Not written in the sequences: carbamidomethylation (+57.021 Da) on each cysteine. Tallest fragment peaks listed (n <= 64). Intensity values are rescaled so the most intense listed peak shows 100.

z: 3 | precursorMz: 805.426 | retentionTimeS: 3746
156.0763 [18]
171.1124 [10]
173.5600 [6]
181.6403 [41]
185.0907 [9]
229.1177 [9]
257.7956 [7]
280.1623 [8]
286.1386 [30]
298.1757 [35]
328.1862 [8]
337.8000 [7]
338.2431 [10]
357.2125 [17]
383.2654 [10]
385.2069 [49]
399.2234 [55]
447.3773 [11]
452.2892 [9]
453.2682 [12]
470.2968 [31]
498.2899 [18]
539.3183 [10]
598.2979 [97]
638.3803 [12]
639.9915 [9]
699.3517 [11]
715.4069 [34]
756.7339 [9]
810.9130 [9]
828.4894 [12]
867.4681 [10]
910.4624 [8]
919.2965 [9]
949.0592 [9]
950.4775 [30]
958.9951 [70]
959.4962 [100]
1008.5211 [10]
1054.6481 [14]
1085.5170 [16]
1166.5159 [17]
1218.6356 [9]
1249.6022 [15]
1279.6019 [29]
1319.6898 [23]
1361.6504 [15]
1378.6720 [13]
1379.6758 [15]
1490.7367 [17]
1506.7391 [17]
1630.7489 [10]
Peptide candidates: {"LGIDVPSIIQVLDTNHTPPTFH": 0.98}
Elemental formula: C110H172N28O33
Monoisotopic mass: 2413.2642 Da
Bonds covered: 11 of 21
Protein match: V-type proton ATPase subunit a, vacuolar isoform (VPH1, P32563)
Residues: 360-381
Organism: Saccharomyces cerevisiae
Observed mass: 2413.256 Da
Order taken from the database: L1-G2, I3-D4, S7-I9, D13-H16, P18-F21
Marked peaks: {"156.0763": "y1", "171.1124": "b2", "280.1623": "internal PSI-18", "286.1386": "internal GID", "298.1757": "internal PSI", "328.1862": "internal IDV", "385.2069": "internal GIDV", "399.2234": "b4", "470.2968": "a5", "498.2899": "b5", "539.3183": "internal PSIIQ", "598.2979": "y5", "699.3517": "y6", "910.4624": "y16^2", "950.4775": "y17-17^2", "958.9951": "y17^2", "959.4962": "y17^2 isotope", "1008.5211": "y18^2", "1166.5159": "y10", "1279.6019": "y11", "1361.6504": "y12-17", "1378.6720": "y12", "1379.6758": "y12 isotope", "1506.7391": "y13"}

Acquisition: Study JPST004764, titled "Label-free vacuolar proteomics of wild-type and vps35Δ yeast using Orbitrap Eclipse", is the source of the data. The analysed material came from Saccharomyces cerevisiae. The sample: strain: BY4741; material: isolated vacuoles; genotype: wild type; time: stationary phase. Digestion: trypsin. Spectra from Orbitrap Eclipse, fragmentation method HCD.